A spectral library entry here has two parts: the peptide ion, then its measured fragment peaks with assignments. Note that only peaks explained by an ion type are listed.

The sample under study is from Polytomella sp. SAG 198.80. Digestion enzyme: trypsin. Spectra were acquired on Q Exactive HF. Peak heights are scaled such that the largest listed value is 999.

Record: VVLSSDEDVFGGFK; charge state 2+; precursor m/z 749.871
120.081, 65 (Imm-F)
129.102, 34 (y1-H2O)
147.113, 32 (y1)
171.149, 122 (a2)
199.144, 128 (b2)
201.123, 44 (LS internal)
351.204, 27 (y3)
408.224, 150 (y4)
447.135, 27 (SDED internal)
555.292, 322 (y5)
654.362, 240 (y6)
769.379, 150 (y7)
880.422, 44 (y8-H2O)
898.421, 328 (y8)
995.454, 261 (y9-H2O)
1100.485, 493 (y10)
1169.512, 116 (y11-H2O)
1187.519, 999 (y11)
1300.612, 626 (y12)
1399.692, 186 (y13)
Conf.: 99%

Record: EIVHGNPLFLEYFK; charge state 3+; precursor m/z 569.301
110.071, 19 (Imm-H)
120.080, 90 (Imm-F)
129.102, 38 (y1-H2O)
136.075, 46 (Imm-Y)
147.112, 33 (y1)
215.138, 37 (a2)
233.164, 54 (LF-CO internal)
243.132, 41 (b2)
261.158, 78 (LF internal)
265.117, 19 (EY-CO internal)
283.142, 57 (YF-CO internal)
293.111, 28 (EY internal)
294.180, 98 (y2)
309.128, 61 (HGN internal)
311.137, 27 (YF internal)
316.660, 19 (b6-H2O^2)
374.193, 31 (b7^2)
390.200, 141 (FLE internal)
406.194, 52 (LEY internal)
457.242, 176 (y3)
461.249, 29 (b4-H2O)
479.258, 31 (b4)
536.280, 58 (b5)
553.258, 40 (FLEY internal)
586.282, 252 (y4)
622.326, 76 (a6)
632.310, 843 (b6-H2O)
650.322, 999 (b6)
699.367, 200 (y5)
842.453, 53 (b8-H2O)
846.436, 825 (y6)
860.448, 107 (b8)
Conf.: 99%

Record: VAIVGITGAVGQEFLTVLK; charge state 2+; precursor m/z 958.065
171.113, 38 (b2)
228.133, 15 (GAV internal)
260.196, 21 (y2)
270.181, 24 (IVG internal)
272.159, 15 (GIT internal)
284.196, 100 (b3)
329.181, 18 (GITG internal)
341.218, 128 (AIVG internal)
355.270, 20 (a4)
371.231, 24 (VGIT internal)
383.266, 19 (b4)
412.292, 72 (a5)
440.288, 120 (b5)
460.313, 84 (y4)
553.368, 22 (b6)
573.396, 54 (y5)
720.463, 83 (y6)
849.504, 52 (y7)
1034.588, 450 (y9)
1133.646, 260 (y10)
1204.694, 192 (y11)
1261.714, 652 (y12)
1362.760, 999 (y13)
1532.846, 564 (y15)
Conf.: 99%